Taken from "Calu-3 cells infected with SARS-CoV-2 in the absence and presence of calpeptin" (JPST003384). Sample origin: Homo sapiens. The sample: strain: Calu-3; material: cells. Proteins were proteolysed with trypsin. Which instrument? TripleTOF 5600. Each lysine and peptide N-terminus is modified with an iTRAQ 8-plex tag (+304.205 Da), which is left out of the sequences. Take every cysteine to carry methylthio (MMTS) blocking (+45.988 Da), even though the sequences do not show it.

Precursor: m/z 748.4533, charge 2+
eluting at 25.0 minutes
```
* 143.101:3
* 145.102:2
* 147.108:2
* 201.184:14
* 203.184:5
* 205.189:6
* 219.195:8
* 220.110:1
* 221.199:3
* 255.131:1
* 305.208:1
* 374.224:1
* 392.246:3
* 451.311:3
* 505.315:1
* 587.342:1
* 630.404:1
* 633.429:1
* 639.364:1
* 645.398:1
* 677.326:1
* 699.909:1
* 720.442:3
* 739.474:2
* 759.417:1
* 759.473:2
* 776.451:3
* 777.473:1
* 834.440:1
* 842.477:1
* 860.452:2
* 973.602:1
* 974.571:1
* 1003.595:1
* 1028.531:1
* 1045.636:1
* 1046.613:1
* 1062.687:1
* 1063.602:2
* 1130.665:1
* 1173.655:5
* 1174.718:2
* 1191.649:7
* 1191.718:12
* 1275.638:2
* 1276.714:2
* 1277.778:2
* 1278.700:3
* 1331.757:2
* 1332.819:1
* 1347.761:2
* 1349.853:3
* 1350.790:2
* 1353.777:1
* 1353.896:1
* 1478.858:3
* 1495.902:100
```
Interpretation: SIRDTPAK (90%)
Molecular formula: C51[13C]14H114N18[15N]2O19; Monoisotopic mass: 1494.8980 Da; Error: -3.9 ppm; Bond coverage: 5 of 7; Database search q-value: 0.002; Observed mass: 1494.892 Da; Order not fixed by the main ion series: R3-D4, T5-P6
Fragment assignments: 305.208 -> whole tag | 392.246 -> b1 | 451.311 -> y1 | 505.315 -> b2 | 633.429 -> a3 | 720.442 -> y4 | 759.417 -> b4-NH3 | 776.451 -> b4 | 974.571 -> b6 | 1495.902 -> parent